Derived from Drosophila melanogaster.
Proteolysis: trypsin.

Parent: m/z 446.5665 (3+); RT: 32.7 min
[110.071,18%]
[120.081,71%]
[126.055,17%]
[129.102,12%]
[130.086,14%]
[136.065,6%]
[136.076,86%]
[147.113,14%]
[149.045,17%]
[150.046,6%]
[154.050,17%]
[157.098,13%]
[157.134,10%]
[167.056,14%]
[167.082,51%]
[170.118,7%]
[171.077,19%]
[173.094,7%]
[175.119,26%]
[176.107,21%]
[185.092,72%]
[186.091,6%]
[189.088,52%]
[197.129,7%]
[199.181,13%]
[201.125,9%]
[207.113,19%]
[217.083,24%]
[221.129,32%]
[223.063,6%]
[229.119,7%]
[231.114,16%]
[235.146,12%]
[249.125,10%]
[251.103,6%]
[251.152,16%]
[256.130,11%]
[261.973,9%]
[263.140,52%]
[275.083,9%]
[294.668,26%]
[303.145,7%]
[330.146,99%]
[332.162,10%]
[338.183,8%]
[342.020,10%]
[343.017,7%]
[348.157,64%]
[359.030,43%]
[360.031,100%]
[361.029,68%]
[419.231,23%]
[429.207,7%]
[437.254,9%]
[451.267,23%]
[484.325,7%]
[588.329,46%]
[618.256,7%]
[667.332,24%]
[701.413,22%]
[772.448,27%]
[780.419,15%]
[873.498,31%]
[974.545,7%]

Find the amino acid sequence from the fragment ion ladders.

At charge 3+, a precursor m/z of 446.5665 gives a neutral mass of 1336.678 Da.

y series | from C-terminus | start H2O + H+ (19.018):
y1 175.119: +156.101 = R
y2 338.183: +163.064 = Y
y3 451.267: +113.084 = L/I
y4 588.329: +137.062 = H
y5 701.413: +113.084 = L/I
y6 772.448: +71.035 = A
y7 873.498: +101.050 = T
y8 974.545: +101.047 = T
The whole peptide (MH+) lies 363.14 above the last y ion, matching a gap, not read here

What the steps support is {363.14}TTALHLYR; they leave the rest open. Any L could be I.

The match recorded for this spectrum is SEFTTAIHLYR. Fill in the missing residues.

363.14 = SEF (calculated 363.143)
Peptide mass: 1336.678 Da (calculated).

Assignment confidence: 99%
Ion assignments:
- imm. H, 110.071
- imm. F, 120.081
- imm. Y, 136.076
- y1, 175.119
- a2, 189.088
- b2, 217.083
- y4^2, 294.668
- y2, 338.183
- y7^2, 437.254
- y3, 451.267
- y4, 588.329
- y5, 701.413
- y6, 772.448
- y7, 873.498
- y8, 974.545